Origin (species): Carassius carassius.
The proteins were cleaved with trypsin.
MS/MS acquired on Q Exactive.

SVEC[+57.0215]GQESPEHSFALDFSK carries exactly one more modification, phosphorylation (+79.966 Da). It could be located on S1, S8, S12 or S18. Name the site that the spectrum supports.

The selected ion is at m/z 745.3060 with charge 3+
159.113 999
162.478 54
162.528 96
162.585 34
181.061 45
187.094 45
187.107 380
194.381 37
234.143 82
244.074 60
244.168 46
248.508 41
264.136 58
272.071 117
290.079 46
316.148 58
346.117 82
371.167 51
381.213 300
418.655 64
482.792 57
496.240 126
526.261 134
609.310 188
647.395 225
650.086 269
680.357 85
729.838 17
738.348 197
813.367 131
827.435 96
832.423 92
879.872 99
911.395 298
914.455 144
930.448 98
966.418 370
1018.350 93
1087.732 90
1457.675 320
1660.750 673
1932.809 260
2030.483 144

The site that agrees with y9++ at 526.261 and y8+ at 914.455 is S8 and not S12. The assignment to S8 agrees with b2+ at 187.107, b3+ at 316.148 and y15++ at 879.872, while the assignment to S1 does not. A modification at S8 accounts for y3+ at 381.213, y9++ at 526.261 and y8+ at 914.455, whereas one at S18 does not. Site = S8; peptide = SVEC[+57.0215]GQES[+79.9663]PEHSFALDFSK.

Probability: 0.99
Fragment assignments: 234.14 (y2+), 381.21 (y3+), 496.24 (y4+), 680.36 (y6+), 827.44 (y7+), 914.46 (y8+), 526.26 (y9++), 879.87 (y15++), 187.11 (b2+), 316.15 (b3+), 738.35 (y13-H3PO4++), 1660.75 (y15-H3PO4+), 159.11 (a2+), 272.07 (internal EC[+57.0215]-H2O), 290.08 (internal EC[+57.0215]), 346.12 (internal C[+57.0215]GQ)